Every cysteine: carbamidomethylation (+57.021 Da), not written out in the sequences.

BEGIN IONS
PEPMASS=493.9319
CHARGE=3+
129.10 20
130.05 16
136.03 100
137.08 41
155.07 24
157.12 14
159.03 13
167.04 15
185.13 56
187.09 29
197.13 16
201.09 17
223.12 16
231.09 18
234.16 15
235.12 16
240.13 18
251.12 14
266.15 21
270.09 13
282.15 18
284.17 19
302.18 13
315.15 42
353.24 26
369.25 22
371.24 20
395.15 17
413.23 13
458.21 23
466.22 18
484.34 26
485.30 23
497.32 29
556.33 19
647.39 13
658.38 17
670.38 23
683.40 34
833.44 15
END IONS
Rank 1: K(+8)PHIYYGSLEEK(+8)
Confidence: 0.99
Modifications: a heavy SILAC label on K1 and a heavy SILAC label on K12
Precursor error: -0.1 ppm
Matched intensity: 36%
Protein's organism: Homo sapiens
Precursor neutral mass: 1478.774 Da
Peak identities:
y1	155.07
y2	284.17
y3	413.23
y6	670.38
y7	833.44
b2	234.16
b3	371.24
b4	484.34
b5	647.39
y2-H2O	266.15
b3-H2O	353.24
b4-H2O	466.22
immonium Y	136.03

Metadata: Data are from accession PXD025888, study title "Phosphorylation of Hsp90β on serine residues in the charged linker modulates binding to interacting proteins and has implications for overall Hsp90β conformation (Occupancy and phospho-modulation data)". Origin (species): Homo sapiens. Which instrument? Orbitrap Fusion. MS2 resolution: low (0.5 m/z tolerance).